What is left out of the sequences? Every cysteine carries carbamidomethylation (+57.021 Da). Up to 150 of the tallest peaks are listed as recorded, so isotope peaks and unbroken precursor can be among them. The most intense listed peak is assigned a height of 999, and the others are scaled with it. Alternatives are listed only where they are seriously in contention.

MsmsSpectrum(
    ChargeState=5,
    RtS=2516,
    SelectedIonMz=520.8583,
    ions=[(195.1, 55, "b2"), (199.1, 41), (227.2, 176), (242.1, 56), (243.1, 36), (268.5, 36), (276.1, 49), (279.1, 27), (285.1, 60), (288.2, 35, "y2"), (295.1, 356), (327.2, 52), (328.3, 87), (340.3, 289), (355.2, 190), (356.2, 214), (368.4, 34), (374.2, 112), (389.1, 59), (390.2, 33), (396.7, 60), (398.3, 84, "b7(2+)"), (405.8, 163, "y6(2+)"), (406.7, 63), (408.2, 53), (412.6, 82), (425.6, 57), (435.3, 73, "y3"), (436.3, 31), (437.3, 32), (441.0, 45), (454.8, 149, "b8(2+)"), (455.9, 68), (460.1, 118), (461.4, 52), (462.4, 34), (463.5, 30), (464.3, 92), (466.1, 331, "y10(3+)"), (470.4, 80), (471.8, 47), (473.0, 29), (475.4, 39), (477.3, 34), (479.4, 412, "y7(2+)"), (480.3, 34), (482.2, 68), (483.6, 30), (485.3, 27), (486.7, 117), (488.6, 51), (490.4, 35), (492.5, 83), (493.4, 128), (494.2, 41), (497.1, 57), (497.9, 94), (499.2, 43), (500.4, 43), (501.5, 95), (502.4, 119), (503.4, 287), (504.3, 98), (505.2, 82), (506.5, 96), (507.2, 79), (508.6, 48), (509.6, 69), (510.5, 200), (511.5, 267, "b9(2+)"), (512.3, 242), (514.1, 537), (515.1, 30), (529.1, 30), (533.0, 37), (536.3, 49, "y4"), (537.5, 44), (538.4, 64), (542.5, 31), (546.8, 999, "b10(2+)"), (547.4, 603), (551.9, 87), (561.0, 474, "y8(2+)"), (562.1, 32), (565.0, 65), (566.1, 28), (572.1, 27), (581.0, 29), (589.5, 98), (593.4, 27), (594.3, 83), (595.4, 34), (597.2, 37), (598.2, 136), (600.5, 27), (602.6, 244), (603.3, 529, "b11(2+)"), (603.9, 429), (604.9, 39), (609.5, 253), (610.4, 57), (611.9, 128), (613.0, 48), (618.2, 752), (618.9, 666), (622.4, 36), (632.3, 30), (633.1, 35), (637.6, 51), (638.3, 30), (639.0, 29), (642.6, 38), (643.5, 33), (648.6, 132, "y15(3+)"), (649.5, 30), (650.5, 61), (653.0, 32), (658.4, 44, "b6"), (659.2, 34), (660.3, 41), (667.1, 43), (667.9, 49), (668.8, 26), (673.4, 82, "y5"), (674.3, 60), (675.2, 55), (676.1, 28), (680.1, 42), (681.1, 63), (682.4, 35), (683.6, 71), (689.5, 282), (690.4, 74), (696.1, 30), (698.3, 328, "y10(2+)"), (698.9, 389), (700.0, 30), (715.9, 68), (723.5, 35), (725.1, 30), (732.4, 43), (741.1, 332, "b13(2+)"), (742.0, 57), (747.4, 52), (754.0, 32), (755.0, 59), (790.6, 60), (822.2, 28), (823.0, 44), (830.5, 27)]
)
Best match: GHFNTTHLLALCDYFHHTFIR
Assignment confidence: confident, 99%
Other possibilities: none
Modified residues: only the fixed ones; Calculated monoisotopic mass: 2599.2543 Da; Bonds covered: 14 of 20

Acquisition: Conditions of this sample: run type: standard; material: synthetic tryptic peptide pool. Note that the data were acquired on Orbitrap Fusion ETD with CID fragmentation. Fragments were measured at unit resolution, so match them within 0.5 m/z. Material: synthetic peptides.